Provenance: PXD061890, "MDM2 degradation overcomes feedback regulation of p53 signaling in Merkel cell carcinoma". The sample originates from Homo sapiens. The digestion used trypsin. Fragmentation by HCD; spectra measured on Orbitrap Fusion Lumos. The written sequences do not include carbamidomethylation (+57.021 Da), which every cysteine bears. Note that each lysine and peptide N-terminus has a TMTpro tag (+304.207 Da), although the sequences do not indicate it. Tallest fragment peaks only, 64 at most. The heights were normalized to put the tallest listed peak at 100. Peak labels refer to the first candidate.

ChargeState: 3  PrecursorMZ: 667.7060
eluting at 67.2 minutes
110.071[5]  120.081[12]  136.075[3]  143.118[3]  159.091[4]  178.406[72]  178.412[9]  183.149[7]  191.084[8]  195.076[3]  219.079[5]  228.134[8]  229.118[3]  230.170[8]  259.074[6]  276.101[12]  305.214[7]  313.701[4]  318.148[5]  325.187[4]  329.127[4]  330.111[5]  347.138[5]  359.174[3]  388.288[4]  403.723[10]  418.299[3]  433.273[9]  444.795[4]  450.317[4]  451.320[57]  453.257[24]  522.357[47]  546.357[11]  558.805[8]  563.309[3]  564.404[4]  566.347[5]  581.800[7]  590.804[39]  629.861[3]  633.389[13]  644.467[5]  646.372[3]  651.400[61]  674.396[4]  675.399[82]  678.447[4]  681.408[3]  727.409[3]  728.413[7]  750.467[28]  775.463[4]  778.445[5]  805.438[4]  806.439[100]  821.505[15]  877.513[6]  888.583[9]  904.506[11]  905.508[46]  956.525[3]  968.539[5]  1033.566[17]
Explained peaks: b5 = 806.439, b4 = 675.399, y3 = 651.400, y1 = 451.320, y2 = 522.357, b6 = 905.508, y4 = 750.467, b7 = 1033.566, y5 = 821.505, y3-H2O = 633.389, internal-QM[+15.9949] = 276.101, b3 = 546.357, b2 = 433.273, internal-M[+15.9949]A-CO = 191.084, internal-VQ = 228.134, intact tag = 305.214, a6 = 877.513, internal-M[+15.9949]A = 219.079, internal-QM[+15.9949]A = 347.138, internal-M[+15.9949]AV = 318.148, a5 = 778.445, y6 = 968.539, internal-MVQ = 359.174, precursor-CH4SO 3+ = 646.372, internal-VE = 229.118
Peptide: GALEMVQM[+15.9949]AVEAK, firm, 99%
Modified residues: oxidation on M8 | Monoisotopic mass: 2000.0932 Da | Precursor error: +1.5 ppm | Explained intensity: 63% | Protein's organism: Homo sapiens | Order not shown by the fragments: G1-A2